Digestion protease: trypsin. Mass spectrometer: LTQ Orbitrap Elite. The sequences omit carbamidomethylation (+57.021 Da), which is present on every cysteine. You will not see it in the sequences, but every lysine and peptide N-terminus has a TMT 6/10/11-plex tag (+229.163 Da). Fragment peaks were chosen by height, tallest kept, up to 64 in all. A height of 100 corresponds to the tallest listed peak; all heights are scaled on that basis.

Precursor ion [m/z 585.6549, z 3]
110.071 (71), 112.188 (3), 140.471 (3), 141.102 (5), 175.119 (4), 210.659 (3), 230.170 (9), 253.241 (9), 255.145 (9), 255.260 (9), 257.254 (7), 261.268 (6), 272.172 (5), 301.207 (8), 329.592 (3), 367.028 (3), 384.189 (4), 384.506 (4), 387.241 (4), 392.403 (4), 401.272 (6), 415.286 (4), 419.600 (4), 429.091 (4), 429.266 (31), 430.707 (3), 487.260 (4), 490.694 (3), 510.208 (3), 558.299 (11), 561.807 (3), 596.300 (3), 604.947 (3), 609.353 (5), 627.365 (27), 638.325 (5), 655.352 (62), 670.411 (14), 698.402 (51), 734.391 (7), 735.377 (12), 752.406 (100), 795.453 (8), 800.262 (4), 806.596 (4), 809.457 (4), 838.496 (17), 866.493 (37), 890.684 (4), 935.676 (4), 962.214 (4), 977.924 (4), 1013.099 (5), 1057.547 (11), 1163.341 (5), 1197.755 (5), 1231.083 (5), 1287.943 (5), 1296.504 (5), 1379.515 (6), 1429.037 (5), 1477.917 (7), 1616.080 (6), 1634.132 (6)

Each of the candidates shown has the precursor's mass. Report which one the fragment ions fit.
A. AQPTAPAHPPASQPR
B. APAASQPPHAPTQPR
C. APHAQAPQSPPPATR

Pick A, AQPTAPAHPPASQPR. Matches (b and y ions) = 13 for A, 4 for B and 2 for C.

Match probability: 99%
Matched peaks: y(1) (175.119); y(2) (272.172); y(4) (487.260); y(5) (558.299); y(6) (655.352); y(7) (752.406); y(10) (1057.547); b(1) (301.207); b(2) (429.266); b(4) (627.365); b(5) (698.402); b(6) (795.453); b(7) (866.493); y(2)-NH3 (255.145); y(6)-NH3 (638.325); y(7)-H2O (734.391); y(7)-NH3 (735.377); b(4)-H2O (609.353); a(2) (401.272); a(5) (670.411); a(7) (838.496); PASQ internal (384.189); imm H (110.071); whole tag (230.170)